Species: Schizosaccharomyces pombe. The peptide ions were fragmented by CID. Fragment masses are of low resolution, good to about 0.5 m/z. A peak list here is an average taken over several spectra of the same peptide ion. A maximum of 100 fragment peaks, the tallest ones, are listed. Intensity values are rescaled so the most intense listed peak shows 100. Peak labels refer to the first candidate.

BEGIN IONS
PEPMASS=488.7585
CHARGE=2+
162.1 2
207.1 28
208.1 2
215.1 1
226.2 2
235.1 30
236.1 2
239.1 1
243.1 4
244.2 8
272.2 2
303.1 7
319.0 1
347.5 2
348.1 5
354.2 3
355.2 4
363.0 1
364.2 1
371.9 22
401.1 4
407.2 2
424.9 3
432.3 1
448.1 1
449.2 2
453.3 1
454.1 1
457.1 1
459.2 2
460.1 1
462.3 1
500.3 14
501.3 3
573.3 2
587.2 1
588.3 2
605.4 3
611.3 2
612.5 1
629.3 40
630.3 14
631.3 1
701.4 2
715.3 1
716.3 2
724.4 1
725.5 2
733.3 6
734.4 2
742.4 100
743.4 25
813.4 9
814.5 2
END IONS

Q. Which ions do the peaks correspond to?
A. 207.1: a2 | 235.1: b2 | 244.2: y2 | 348.1: b3 | 354.2: y3-H2O | 355.2: y3-NH3 | 371.9: y6++ | 449.2: a4 | 500.3: y4 | 501.3: y4 isotope | 588.3: b5-NH3 | 605.4: b5 | 611.3: y5-H2O | 629.3: y5 | 630.3: y5 isotope | 733.3: b6 | 734.4: b6 isotope | 742.4: y6 | 743.4: y6 isotope | 813.4: y7 | 814.5: y7 isotope

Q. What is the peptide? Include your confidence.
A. YALEQQPK (0.99)

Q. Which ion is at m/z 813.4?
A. m/z 813.4 is y7: the last 7 residues (ALEQQPK), charge 1+.

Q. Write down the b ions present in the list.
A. b2, b3, b5 and b6.

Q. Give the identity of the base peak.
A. m/z 742.4, ion y6, the last 6 residues (LEQQPK), charge 1+.